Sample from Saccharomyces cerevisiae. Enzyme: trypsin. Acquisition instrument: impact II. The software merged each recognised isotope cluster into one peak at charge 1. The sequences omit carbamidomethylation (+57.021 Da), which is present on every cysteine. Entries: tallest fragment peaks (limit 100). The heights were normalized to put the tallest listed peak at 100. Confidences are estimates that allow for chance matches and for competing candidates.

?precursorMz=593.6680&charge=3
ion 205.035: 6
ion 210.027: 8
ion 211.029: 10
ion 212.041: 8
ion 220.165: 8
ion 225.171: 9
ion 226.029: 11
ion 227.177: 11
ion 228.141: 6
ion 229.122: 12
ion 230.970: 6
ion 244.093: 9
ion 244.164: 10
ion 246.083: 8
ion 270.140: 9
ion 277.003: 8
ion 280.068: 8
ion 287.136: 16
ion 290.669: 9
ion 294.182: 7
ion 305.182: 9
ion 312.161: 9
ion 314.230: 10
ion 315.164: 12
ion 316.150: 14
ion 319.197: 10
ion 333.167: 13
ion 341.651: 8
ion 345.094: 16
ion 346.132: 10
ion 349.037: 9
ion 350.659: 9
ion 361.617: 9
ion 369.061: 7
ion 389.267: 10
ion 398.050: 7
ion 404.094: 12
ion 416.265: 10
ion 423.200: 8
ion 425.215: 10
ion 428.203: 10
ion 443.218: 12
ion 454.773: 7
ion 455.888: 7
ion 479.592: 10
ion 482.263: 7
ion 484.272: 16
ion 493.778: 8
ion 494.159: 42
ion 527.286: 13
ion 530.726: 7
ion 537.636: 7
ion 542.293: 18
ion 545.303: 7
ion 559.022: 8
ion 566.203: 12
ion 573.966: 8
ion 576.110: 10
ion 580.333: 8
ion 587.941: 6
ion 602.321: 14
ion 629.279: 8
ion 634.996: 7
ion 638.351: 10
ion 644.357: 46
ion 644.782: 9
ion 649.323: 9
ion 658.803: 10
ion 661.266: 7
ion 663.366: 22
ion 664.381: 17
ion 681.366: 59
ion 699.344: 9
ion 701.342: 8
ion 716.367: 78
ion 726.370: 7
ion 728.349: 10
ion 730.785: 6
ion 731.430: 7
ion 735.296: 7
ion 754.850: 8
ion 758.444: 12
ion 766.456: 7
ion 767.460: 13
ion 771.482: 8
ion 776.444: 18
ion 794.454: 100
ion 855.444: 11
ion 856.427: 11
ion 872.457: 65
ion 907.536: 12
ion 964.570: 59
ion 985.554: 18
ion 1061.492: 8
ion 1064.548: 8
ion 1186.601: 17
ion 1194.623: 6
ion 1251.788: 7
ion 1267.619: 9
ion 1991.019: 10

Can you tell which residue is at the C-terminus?
R (arginine).

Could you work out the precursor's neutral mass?
By the relation M = (m/z − 1.00728) × 3, M is 1777.982 Da.

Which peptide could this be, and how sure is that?
- RLFYTILGVNGEQLR - 99%

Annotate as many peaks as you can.
290.669 is b4^2+, 389.267 is a3, 416.265 is y3, 484.272 is y9-18^2+, 527.286 is y4-18, 545.303 is y4, 580.333 is b4, 602.321 is y5, 663.366 is b5-18, 681.366 is b5, 699.344 is y6-17, 716.367 is y6, 766.456 is a6, 776.444 is b6-18, 794.454 is b6, 855.444 is y8-17, 872.457 is y8, 907.536 is b7, 964.570 is b8, 985.554 is y9

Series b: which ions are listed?
b4, b5, b6, b7 and b8.

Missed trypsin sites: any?
The peptide has 1, after R1.